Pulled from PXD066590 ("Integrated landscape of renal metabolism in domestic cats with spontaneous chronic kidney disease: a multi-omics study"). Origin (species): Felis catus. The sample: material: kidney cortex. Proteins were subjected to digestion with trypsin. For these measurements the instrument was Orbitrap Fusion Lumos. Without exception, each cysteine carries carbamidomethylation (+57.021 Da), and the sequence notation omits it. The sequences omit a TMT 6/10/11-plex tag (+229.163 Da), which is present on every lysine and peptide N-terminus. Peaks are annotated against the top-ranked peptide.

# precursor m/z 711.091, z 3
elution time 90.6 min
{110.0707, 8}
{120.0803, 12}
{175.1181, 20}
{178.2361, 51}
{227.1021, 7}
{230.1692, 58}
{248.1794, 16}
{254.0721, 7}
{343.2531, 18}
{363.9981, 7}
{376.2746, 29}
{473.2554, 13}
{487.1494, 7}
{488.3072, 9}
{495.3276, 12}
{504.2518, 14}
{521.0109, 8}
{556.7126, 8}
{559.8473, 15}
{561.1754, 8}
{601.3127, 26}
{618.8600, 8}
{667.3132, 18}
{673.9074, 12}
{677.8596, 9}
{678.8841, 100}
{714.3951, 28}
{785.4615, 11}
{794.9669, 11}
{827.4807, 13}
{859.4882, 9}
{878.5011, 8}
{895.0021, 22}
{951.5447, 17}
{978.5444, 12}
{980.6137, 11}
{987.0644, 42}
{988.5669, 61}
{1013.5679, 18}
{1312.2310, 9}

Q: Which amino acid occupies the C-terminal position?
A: Lysine, i.e. K.

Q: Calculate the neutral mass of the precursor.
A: 2130.251 Da, which is the difference m/z − 1.00728 multiplied by 3.

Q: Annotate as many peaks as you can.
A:
mz,ion
376.2746,y1 +K
495.3276,y4 2+ +QQK
559.8473,y5 2+ +E
673.9074,y7 2+ +LD
794.9669,y9 2+ +LE
859.4882,y10 2+ +E
895.0021,y11 2+ +A
343.2531,b1 +L
785.4615,b5
1013.5679,b7 +LD
878.5011,b11 2+
230.1692,intact tag

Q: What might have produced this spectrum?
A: LAELELDEQQKK (secure)

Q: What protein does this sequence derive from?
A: Dual specificity mitogen-activated protein kinase kinase 2 (MAP2K2, A0ABI8AQM9), residues 41 to 52.

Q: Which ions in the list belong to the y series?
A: y1, y4, y5, y7, y9, y10 and y11.